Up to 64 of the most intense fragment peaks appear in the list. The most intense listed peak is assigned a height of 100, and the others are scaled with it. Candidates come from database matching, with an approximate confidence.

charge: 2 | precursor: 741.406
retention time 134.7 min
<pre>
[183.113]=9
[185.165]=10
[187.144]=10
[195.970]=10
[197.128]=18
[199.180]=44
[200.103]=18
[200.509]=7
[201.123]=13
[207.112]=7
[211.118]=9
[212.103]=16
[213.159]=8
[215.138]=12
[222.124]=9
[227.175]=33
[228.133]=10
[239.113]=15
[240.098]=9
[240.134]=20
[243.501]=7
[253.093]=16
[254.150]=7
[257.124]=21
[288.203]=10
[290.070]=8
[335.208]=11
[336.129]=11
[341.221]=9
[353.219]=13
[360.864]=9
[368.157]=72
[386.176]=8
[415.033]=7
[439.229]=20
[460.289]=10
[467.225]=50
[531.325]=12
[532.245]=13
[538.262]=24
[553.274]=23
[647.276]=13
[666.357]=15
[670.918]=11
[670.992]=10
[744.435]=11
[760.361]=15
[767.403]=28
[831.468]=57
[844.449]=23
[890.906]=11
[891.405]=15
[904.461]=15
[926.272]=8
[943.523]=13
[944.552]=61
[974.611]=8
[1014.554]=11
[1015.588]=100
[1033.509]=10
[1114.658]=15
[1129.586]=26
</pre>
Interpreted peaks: y7 844.449, y8 +V 943.523, y9 +A 1014.554, y10 +D 1129.586, b2 +(pyro)-QK 240.134, b3 +I 353.219, b2-H2O 222.124, b3-H2O 335.208
Top hit: (pyro)-QKIDAVVDVLNER [90%]
Mods: cyclisation to pyroglutamate on the N-terminus
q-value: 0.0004
From protein: Heat-inducible transcription repressor HrcA (hrcA, Q8KCD6)
Protein positions: 180-192
Order not shown by the fragments: Q1-K2, V7-R13

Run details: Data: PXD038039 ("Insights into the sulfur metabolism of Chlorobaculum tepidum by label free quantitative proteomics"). Organism: Chlorobaculum tepidum TLS. Recorded for this sample: material: whole cell lysate; time: 20 hours post incubation. The protease here was trypsin. The peptide ions were fragmented by HCD.